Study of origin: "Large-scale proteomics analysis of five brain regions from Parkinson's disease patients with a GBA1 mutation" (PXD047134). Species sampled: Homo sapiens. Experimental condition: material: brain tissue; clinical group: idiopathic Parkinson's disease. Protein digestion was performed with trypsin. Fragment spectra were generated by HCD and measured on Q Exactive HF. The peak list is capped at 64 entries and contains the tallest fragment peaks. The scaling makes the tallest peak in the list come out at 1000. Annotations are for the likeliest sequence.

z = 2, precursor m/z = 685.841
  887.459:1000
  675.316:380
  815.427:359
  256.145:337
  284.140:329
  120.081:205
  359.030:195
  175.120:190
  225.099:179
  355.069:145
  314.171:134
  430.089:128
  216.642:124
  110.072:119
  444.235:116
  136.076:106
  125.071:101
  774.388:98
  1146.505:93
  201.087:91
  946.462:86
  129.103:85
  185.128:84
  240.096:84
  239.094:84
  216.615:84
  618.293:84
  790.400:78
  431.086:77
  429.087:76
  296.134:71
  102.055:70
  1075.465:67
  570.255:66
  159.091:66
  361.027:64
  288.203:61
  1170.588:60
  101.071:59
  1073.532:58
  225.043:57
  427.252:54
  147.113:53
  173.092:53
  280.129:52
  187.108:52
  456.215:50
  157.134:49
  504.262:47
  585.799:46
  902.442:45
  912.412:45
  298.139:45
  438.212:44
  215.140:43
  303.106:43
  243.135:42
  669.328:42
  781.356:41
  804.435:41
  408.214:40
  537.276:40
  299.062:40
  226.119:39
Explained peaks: immonium Q 101.071; a1+ 102.055; immonium W 159.091; a2+ 173.092; y1+ 175.120; b2+ 201.087; b3-H2O+ 280.129; y2+ 288.203; b3+ 298.139; y8++ 444.235; y9++ 537.276; y10++ 585.799; y7+ 790.400; y8+ 887.459; y9+ 1073.532; y10+ 1170.588
Call: EAPWPSAQSEIR
ID confidence: confident
Mods: none
Formula: C60H91N17O20
Bond coverage: 6 of 11
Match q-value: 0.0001
Source protein: GTPase-activating protein and VPS9 domain-containing protein 1 (GAPVD1, Q14C86)
Protein's organism: Homo sapiens
Order not shown by the fragments: E1-A2, S6-E10
Likely co-fragmented peptide: QTTAAAAATFSEQVGGGSGGAGR, 3+, precursor 684.66. Ions: y8+ 618.293; y9+ 675.316; y10+ 774.388; y11+ 902.442